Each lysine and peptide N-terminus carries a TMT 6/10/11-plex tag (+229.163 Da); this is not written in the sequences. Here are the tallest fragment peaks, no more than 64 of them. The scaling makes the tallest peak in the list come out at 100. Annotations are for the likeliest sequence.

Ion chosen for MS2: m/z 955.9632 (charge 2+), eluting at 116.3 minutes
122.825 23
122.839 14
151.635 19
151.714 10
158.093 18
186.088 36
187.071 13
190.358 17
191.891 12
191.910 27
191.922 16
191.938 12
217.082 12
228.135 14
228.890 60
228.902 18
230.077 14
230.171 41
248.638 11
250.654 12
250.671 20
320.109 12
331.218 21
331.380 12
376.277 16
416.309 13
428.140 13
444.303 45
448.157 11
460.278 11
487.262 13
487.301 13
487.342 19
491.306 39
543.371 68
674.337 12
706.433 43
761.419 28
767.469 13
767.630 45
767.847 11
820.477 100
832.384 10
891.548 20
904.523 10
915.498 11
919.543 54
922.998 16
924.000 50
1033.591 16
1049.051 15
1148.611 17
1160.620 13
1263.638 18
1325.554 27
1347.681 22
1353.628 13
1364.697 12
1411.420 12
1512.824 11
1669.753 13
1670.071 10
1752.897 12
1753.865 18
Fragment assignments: 320.109 -> y3 +ADD, 331.218 -> b1 +T, 444.303 -> b2 +I, 543.371 -> b3 +V, 706.433 -> b4 +Y, 820.477 -> b5 +N, 919.543 -> b6 +V, 1033.591 -> b7 +N, 1148.611 -> b8 +D, 1263.638 -> b9 +D, 1364.697 -> b10 +T, 416.309 -> a2, 891.548 -> a6, 230.171 -> intact tag
Shortlist: {"TIVYNVNDDTLNADD": "very strong, 99%"}
Modified residues: only the fixed ones
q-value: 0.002
Precursor neutral mass: 1909.912 Da
Termini: one end was not made by the enzyme

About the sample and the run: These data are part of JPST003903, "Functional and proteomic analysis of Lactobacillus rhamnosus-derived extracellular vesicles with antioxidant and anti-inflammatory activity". Taxonomy: Lacticaseibacillus rhamnosus. The study compares the proteomes of naturally secreted extracellular vesicles (EVs) and artificially generated cell-derived vesicles (CDVs) from a water kefir isolate of Lactobacillus rhamnosus. The vesicle types were also compared in antioxidant and anti-inflammatory cell assays. Six samples were TMT 6-plex labelled and pooled into one LC-MS/MS run. Recorded for this sample: strain: BS-Pro-8 (KCTC 15876BP); material: bacterial vesicles (extracellular vesicles and cell-derived vesicles, pooled); method: TMT 6-plex, nano-LC C18, Orbitrap Exploris 480; tmt channels: extracellular vesicles and cell-derived vesicles. Peptides were generated by digestion with trypsin. Fragmentation mode: HCD.